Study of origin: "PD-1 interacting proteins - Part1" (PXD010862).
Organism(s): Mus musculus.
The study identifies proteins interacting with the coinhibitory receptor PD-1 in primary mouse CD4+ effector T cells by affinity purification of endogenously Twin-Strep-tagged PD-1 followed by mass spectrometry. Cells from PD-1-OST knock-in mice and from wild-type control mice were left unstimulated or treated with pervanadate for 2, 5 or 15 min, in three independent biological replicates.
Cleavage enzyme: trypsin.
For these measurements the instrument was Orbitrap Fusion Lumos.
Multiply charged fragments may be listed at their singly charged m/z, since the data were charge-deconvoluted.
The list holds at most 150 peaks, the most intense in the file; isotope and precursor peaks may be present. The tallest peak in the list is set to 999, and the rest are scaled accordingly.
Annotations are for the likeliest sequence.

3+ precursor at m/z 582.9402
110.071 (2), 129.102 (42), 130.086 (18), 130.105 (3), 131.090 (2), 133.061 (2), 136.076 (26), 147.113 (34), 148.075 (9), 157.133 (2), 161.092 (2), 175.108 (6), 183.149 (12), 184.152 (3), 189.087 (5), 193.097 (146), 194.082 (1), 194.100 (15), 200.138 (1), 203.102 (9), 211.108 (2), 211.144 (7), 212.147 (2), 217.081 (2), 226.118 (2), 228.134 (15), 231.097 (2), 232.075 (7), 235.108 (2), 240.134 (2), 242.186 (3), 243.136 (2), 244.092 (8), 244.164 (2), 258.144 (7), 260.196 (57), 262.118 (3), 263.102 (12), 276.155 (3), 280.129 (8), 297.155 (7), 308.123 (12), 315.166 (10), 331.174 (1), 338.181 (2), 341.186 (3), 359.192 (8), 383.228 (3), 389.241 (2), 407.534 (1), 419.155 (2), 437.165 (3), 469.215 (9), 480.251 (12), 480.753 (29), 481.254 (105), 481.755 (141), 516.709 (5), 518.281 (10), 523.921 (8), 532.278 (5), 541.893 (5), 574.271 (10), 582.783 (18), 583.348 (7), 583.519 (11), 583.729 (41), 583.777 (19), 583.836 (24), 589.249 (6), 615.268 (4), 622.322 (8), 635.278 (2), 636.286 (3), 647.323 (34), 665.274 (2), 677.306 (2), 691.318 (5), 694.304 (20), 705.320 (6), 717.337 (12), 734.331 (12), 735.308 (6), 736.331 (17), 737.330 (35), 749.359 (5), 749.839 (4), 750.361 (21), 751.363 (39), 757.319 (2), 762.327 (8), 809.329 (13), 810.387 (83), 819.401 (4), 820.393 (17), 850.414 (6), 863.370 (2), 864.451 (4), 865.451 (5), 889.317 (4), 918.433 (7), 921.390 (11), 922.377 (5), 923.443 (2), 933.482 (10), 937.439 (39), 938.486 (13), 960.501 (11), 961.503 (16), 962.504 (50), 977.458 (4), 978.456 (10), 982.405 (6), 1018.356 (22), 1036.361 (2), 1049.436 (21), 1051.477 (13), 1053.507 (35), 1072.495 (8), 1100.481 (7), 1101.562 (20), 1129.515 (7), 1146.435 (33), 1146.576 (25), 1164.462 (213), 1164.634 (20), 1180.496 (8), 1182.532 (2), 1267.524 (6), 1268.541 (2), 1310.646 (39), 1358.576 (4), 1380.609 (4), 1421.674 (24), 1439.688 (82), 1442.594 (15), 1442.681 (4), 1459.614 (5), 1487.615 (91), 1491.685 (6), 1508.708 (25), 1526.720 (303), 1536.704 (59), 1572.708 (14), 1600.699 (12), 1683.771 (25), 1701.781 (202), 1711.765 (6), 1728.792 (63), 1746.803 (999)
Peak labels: [(147.113, "y1 +K"), (260.196, "y2 +I"), (389.241, "y3 +E"), (518.281, "y4 +E"), (647.323, "y5 +E"), (810.387, "y6 +Y"), (938.486, "y7 +K"), (1053.507, "y8 +D"), (1310.646, "y10 +KE"), (1439.688, "y11 +E"), (1526.720, "y12 +S"), (308.123, "b2 +[+57.0215]-YS"), (437.165, "b3 +E"), (694.304, "b5 +KE"), (809.329, "b6 +D"), (469.215, "b7^2+ +K"), (1100.481, "b8 +Y"), (615.268, "b9^2+ +E"), (1358.576, "b10 +E"), (1487.615, "b11 +E"), (1600.699, "b12 +I"), (129.102, "y1-H2O"), (130.086, "y1-NH3"), (242.186, "y2-H2O"), (1421.674, "y11-H2O"), (1508.708, "y12-H2O"), (419.155, "b3-H2O"), (735.308, "b11-H2O^2+"), (193.097, "a1"), (280.129, "a2"), (1072.495, "a8"), (1459.614, "a11"), (1572.708, "a12"), (1746.803, "prec"), (136.076, "imm Y"), (130.105, "y1-H2O iso1"), (131.090, "y1-NH3 iso1"), (194.100, "a1 iso1")]
Sequence: [+57.0215]-YSEKEDKYEEEIK
Assignment confidence: 0.80
Precursor neutral mass: 1745.799 Da